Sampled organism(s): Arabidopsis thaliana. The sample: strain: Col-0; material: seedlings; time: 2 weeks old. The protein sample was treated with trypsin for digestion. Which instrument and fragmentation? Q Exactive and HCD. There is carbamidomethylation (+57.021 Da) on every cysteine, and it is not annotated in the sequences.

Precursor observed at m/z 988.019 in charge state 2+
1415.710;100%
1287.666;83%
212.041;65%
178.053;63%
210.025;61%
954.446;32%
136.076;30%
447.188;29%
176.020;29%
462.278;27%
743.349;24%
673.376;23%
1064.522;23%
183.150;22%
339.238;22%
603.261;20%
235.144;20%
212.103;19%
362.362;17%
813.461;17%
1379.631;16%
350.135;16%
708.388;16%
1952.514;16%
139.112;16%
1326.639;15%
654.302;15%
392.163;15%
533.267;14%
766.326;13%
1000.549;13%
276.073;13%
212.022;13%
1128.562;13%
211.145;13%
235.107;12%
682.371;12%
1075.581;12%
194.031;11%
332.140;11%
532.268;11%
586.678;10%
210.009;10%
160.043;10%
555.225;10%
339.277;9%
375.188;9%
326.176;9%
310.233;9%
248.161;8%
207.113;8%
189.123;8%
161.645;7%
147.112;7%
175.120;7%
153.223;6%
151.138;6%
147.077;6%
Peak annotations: 147.112 y1 +K; 248.161 y2 +T; 1075.581 y10; 1287.666 y12 +PD; 708.388 y13²⁺ +K; 813.461 y15²⁺ +PI; 235.107 b2 +SF; 350.135 b3 +D; 447.188 b4 +P; 1128.562 b10; 207.113 a2
ID: SFDPIKPDIDSAVQTLTK (prob. 0.99)
Modified residues: none | Elemental formula: C88H143N21O30 | Theoretical neutral mass: 1974.0310 Da | Cleavages seen: 9 of 17 | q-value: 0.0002 | Precursor neutral mass: 1974.023 Da